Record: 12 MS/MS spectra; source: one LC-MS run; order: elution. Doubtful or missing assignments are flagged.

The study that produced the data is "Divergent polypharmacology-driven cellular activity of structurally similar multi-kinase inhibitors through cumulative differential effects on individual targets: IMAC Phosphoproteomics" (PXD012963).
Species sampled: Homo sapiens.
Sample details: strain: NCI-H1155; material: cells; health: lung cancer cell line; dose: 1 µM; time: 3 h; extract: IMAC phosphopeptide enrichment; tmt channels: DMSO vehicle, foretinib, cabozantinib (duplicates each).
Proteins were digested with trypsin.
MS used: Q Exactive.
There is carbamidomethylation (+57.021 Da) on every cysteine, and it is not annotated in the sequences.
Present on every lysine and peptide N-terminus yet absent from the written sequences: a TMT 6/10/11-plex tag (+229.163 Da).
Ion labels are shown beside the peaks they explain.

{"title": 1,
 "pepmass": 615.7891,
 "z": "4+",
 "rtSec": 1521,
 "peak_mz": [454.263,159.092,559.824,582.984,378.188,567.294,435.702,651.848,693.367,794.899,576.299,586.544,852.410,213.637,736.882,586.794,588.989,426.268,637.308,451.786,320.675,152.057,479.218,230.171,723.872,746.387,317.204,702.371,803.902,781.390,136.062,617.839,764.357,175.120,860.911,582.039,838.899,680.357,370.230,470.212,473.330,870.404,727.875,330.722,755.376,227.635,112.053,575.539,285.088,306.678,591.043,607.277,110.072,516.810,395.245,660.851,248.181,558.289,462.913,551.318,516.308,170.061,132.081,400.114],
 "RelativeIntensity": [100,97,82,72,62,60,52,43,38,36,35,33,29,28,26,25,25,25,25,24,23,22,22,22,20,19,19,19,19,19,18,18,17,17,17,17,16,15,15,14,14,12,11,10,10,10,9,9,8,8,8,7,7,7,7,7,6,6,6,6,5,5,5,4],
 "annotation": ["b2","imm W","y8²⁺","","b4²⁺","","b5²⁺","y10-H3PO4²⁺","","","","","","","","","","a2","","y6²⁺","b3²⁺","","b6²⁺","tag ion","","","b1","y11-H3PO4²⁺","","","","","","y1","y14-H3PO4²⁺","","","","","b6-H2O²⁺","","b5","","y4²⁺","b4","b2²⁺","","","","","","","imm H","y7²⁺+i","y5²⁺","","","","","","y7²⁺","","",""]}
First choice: SHWDDSTS[Phospho]DSELEKGAR at M+2
Confidence: possible, 60%
Alternatives: SHWDDST[Phospho]SDSELEKGAR at M+2 [unlikely, 20%]; SHWDDS[Phospho]TSDSELEKGAR at M+2 [unlikely, 10%]; SHWDDSTSDS[Phospho]ELEKGAR at M+2 [unlikely, 5%]
Taxon: Homo sapiens

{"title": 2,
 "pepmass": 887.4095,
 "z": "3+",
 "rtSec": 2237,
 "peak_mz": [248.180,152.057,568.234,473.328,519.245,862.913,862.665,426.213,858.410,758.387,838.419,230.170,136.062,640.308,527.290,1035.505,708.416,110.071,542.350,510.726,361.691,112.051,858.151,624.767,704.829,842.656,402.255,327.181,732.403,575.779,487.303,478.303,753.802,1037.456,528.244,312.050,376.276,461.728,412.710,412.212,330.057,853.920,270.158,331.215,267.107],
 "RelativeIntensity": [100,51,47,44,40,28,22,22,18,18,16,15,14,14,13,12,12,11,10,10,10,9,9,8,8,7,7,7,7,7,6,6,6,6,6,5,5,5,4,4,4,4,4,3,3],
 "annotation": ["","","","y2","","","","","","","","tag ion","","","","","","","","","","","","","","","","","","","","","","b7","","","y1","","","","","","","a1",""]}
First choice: EELM[Oxidation]SSDLEETAGS[Phospho]TS[Phospho]IPK at M+2
Confidence: unlikely, 20%
Alternatives: EELM[Oxidation]SSDLEETAGST[Phospho]S[Phospho]IPK at M+2 [unlikely, 10%]; EELM[Oxidation]SSDLEETAGS[Phospho]T[Phospho]SIPK at M+2 [unlikely, 10%]; EELM[Oxidation]SSDLEET[Phospho]AGSTS[Phospho]IPK at M+2 [unlikely, 5%]

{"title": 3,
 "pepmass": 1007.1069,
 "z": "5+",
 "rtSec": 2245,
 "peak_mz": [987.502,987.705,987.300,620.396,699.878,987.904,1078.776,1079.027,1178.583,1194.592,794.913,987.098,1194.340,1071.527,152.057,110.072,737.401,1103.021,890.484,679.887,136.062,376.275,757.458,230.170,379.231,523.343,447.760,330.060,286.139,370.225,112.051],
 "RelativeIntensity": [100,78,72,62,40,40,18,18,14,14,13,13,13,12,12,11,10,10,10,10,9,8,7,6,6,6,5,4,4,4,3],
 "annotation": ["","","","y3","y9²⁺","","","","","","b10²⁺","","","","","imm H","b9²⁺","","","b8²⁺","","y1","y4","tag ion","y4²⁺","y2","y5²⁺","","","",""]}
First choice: QIAQSKEDDDVIVNKPHVS[Phospho]DEEEEEPPFYHHPFK at M+2
Confidence: possible, 60%
Alternatives: QIAQSKEDDDVIVN[Deamidated]KPHVS[Phospho]DEEEEEPPFYHHPFK at M+1 [unlikely, 25%]
Taxon: Homo sapiens

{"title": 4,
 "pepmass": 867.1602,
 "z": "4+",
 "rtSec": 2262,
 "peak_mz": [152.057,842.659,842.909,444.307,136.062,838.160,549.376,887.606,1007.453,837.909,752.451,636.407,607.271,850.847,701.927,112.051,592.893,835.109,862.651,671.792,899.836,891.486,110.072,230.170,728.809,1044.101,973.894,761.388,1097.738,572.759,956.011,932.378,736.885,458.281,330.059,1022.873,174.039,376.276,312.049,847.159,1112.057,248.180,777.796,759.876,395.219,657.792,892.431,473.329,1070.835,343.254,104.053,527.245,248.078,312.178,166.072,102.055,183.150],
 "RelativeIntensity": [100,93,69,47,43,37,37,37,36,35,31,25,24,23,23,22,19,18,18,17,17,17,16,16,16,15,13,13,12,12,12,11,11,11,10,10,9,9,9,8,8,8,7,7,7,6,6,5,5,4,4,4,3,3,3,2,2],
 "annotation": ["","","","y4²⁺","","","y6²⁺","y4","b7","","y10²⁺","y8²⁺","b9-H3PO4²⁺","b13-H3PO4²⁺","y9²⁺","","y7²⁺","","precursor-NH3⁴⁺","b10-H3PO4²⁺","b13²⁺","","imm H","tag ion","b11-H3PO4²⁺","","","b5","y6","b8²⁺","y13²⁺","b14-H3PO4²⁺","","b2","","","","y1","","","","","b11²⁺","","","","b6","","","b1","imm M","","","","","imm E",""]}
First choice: LDSSEMDHS[Phospho]ENEDYTMSSPLPGKK at M+1
Confidence: confident, 99%
PTMs: phosphorylation on S9; Elemental formula: C135[13C]12H234N32[15N]3O54PS2; Share of listed intensity explained: 47%; Bond coverage: 15 of 23; Taxon: Homo sapiens

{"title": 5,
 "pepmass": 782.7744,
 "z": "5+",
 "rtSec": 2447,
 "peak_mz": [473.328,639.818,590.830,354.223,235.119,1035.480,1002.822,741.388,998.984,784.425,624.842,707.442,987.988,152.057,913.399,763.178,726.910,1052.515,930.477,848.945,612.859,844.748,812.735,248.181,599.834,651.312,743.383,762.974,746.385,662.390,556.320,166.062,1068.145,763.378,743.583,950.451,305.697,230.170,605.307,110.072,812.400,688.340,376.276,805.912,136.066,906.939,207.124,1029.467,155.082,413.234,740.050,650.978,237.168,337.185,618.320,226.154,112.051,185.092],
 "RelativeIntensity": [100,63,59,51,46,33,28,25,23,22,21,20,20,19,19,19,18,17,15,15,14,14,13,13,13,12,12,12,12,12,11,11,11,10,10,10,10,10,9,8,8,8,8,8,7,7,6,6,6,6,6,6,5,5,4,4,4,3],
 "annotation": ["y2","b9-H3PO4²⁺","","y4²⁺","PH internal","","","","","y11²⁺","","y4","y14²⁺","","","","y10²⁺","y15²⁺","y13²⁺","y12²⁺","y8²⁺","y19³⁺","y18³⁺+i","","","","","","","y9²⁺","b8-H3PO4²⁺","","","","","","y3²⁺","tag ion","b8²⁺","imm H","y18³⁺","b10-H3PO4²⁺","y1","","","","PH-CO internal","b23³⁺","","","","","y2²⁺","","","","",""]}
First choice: IS[Phospho]ESVLRDS[Phospho]PPPHEDYEDEVFVRDPHPK at M+2
Confidence: possible, 55%
Alternatives: ISES[Phospho]VLRDS[Phospho]PPPHEDYEDEVFVRDPHPK at M+2 [possible, 40%]
Taxon: Homo sapiens

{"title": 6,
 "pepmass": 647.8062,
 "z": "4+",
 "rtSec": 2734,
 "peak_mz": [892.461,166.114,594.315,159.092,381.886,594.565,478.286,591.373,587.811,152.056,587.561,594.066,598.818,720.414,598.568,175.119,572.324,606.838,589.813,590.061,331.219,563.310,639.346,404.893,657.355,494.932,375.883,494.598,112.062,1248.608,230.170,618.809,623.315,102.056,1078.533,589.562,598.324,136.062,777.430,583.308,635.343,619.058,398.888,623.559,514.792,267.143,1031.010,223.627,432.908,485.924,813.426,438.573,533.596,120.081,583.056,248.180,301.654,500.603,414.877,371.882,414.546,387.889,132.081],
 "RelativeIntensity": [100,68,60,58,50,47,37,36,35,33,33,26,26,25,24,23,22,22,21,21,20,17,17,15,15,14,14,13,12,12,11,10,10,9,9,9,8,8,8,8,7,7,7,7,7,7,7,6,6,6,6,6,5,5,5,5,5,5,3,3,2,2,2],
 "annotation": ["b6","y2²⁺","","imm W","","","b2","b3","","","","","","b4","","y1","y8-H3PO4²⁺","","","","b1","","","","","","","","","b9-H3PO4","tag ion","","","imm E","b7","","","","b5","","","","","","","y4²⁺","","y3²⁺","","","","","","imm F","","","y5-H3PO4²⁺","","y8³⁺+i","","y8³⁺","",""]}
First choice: TFLEGDWTS[Phospho]PSKS[Phospho]SDRR at M+1
Confidence: possible, 50%
Alternatives: TFLEGDWTS[Phospho]PSKSS[Phospho]DRR at M+1 [unlikely, 25%]; TFLEGDWTS[Phospho]PS[Phospho]KSSDRR at M+1 [unlikely, 10%]
Taxon: Homo sapiens

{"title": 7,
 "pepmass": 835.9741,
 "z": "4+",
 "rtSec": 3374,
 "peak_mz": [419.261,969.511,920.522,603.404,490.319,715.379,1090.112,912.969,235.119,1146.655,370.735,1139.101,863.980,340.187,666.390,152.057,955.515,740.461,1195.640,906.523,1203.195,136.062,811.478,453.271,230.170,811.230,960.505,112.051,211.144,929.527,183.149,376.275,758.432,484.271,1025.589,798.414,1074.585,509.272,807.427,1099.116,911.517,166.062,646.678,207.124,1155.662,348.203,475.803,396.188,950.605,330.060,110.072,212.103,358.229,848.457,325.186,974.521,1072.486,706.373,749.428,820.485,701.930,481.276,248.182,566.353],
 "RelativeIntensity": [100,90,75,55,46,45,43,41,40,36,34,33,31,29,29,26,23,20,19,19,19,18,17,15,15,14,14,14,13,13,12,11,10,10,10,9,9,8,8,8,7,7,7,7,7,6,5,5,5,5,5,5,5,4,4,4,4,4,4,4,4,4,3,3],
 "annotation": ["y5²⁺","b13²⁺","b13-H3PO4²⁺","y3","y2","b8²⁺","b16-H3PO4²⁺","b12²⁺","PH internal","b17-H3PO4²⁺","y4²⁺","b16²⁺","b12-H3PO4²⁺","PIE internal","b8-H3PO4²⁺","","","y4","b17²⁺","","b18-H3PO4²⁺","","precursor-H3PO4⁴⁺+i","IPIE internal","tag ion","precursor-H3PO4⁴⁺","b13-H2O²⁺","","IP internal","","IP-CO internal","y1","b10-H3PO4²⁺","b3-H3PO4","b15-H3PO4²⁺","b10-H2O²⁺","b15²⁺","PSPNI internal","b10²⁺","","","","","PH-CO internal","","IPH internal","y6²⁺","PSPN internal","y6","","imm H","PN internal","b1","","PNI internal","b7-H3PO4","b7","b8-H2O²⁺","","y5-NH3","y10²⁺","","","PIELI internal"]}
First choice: QGS[Phospho]FTIEKPSPNIPIELIPHINK at M+1
Confidence: likely, 75%
Alternatives: QGSFT[Phospho]IEKPSPNIPIELIPHINK at M+1 [unlikely, 25%]
Taxon: Homo sapiens

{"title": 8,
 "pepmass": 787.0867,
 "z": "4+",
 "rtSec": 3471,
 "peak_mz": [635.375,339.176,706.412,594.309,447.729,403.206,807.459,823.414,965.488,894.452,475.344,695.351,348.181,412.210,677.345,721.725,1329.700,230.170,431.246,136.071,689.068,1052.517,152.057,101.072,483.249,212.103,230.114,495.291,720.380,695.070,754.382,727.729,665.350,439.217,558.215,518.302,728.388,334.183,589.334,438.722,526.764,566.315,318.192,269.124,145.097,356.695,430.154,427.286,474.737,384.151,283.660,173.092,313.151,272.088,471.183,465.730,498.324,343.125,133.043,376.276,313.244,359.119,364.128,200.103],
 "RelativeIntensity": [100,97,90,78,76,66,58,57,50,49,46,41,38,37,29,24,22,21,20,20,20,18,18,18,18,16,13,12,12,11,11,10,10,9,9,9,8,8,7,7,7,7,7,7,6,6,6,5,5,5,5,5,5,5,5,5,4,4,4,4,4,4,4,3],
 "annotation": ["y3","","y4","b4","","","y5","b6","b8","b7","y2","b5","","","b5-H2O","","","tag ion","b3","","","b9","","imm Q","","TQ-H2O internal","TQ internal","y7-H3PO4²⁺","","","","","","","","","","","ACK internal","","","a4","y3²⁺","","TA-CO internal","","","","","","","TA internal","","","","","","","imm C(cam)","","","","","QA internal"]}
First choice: GGSYTQAASSDS[Phospho]AQGS[Phospho]DVS[Phospho]LTACKV
Confidence: unlikely, 35%
Alternatives: GGSYTQAASS[Phospho]DSAQGS[Phospho]DVS[Phospho]LTACKV [unlikely, 30%]; GGSYTQAASS[Phospho]DS[Phospho]AQGSDVS[Phospho]LTACKV [unlikely, 25%]; GGSYTQAASS[Phospho]DS[Phospho]AQGS[Phospho]DVSLTACKV [unlikely, 5%]
Taxon: Homo sapiens

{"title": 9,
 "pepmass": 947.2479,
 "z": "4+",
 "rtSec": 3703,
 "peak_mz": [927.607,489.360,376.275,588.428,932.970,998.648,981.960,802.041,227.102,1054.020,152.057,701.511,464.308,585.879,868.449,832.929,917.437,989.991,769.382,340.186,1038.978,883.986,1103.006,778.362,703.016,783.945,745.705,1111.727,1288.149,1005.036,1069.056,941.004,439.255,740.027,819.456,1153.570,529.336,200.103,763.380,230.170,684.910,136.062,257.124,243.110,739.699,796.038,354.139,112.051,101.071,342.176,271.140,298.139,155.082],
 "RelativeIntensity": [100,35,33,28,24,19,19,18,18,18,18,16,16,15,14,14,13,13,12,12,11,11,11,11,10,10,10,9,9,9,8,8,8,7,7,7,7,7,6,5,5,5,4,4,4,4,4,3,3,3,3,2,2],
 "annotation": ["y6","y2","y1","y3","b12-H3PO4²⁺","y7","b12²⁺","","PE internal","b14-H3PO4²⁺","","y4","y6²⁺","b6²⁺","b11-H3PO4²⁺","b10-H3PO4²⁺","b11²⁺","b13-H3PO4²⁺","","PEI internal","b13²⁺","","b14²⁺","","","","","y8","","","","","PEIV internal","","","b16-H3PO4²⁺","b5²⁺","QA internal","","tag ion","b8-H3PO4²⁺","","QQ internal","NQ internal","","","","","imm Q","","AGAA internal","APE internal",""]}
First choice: IKEEVLS[Phospho]ES[Phospho]EAENQQAGAAALAPEIVIK at M+1
Confidence: confident, 99%
PTMs: phosphorylation on S7 and phosphorylation on S9; Elemental formula: C151[13C]12H275N36[15N]3O58P2; Share of listed intensity explained: 73%; Bond coverage: 13 of 27; Taxon: Homo sapiens

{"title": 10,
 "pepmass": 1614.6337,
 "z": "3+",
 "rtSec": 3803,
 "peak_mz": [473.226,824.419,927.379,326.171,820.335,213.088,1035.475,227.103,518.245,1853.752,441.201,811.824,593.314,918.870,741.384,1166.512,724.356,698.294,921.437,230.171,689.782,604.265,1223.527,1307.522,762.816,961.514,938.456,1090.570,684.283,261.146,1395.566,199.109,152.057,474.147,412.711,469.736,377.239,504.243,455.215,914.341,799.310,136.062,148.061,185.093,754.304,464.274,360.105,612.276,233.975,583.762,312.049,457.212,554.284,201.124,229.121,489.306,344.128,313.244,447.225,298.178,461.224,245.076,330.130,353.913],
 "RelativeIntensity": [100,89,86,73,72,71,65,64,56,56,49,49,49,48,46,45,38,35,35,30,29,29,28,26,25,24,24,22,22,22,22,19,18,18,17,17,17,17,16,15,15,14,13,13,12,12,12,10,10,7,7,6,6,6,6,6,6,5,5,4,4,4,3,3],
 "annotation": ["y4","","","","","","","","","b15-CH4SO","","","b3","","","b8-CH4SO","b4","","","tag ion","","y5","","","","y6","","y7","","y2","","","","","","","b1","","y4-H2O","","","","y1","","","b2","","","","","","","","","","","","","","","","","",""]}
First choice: FSEMMNNM[Oxidation]GGDEDVDLPEVDGADDDS[Phospho]QDS[Phospho]DDEKMPDLE at M+1
Confidence: possible, 45%
Alternatives: FSEMM[Oxidation]NNMGGDEDVDLPEVDGADDDS[Phospho]QDS[Phospho]DDEKMPDLE at M+1 [possible, 40%]
Taxon: Homo sapiens

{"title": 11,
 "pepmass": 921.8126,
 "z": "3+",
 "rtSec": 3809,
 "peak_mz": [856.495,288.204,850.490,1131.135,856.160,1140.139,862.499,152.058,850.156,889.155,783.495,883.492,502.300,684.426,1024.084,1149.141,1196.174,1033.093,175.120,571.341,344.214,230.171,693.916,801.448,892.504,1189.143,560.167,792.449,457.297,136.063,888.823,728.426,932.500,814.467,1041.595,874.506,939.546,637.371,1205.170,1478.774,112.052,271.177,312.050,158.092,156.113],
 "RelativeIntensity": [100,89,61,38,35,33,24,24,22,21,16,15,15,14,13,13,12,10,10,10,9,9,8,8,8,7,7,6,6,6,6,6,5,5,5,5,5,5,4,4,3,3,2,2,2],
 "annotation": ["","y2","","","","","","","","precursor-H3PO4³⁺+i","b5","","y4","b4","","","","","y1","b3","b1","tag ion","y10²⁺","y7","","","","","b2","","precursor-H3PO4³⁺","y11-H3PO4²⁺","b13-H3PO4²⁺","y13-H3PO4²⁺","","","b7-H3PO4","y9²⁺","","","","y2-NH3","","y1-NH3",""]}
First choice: NLNLVSS[Phospho]TAS[Phospho]IKDLADVDLR at M+1
Confidence: possible, 60%
Alternatives: NLNLVS[Phospho]STAS[Phospho]IKDLADVDLR at M+1 [unlikely, 35%]
Taxon: Homo sapiens

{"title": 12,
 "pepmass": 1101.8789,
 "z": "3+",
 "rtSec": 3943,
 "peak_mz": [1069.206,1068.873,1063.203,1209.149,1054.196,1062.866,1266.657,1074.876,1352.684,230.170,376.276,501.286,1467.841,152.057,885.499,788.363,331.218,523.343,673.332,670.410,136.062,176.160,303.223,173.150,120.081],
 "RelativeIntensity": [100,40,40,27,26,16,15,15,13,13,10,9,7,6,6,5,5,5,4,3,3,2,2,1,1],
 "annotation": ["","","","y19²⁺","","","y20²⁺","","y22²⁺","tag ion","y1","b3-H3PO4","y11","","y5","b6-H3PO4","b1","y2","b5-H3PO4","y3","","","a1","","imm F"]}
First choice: TTS[Phospho]GDDACNLTSFRPATLTVTNFFK at M+1
Confidence: likely, 75%
Alternatives: TT[Phospho]SGDDACNLTSFRPATLTVTNFFK at M+1 [unlikely, 10%]
Taxon: Homo sapiens